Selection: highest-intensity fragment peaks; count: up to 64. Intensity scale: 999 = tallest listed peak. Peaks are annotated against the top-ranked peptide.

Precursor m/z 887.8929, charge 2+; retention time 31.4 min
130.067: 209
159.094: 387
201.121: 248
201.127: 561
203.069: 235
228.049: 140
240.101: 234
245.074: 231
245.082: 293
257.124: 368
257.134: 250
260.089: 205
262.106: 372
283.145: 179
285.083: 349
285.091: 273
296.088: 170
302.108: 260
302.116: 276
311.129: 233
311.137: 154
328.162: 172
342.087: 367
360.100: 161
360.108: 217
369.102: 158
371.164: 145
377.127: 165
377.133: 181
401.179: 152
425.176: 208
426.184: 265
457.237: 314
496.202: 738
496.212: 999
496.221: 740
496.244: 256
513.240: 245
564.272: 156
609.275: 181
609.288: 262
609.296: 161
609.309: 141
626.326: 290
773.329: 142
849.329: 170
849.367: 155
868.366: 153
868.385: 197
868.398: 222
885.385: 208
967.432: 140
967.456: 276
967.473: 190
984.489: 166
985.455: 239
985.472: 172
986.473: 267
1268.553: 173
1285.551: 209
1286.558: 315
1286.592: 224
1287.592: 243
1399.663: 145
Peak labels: {"262.106": "y2 +NE", "377.133": "y3 +D", "257.124": "b3 +QGA", "328.162": "b4 +A", "513.240": "b6 +NA", "626.326": "b7 +L", "984.489": "b11", "245.074": "y2-NH3", "360.100": "y3-NH3", "240.101": "b3-NH3", "311.137": "b4-NH3", "425.176": "b5-NH3", "496.212": "b6-NH3", "609.296": "b7-NH3", "868.385": "b10-NH3", "967.456": "b11-NH3", "1268.553": "b13-NH3", "260.089": "int. SGD", "159.094": "Imm-W"}
Candidate: QGAANALSGDVWDIDNE (confidence 90%)
Elemental formula: C74H111N21O30
Explained intensity: 32%
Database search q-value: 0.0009
Protein's organism: Homo sapiens
Measured neutral mass: 1773.771 Da
Order not fixed by the main ion series: Q1-A3, N5-A6, S8-V11, W12-I14, N16-E17

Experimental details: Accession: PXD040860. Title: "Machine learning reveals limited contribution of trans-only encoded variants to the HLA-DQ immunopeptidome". The biological source of the sample is Homo sapiens. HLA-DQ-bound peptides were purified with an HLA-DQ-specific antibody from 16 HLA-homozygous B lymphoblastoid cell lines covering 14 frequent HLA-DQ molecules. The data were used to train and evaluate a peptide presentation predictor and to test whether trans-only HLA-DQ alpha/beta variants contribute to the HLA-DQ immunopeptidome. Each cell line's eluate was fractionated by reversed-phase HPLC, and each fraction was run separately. Recorded for this sample: run type: fraction series; strain: IHW09084; material: HLA-homozygous B lymphoblastoid cells; medium: RPMI with 15% fetal bovine serum and sodium pyruvate; extract: HLA-DQ-bound peptides (SPVL3 antibody affinity eluate); fraction: RP-HPLC fraction 23. A protease was not used on the sample before the peptides were measured. The peptides were measured on TripleTOF 5600.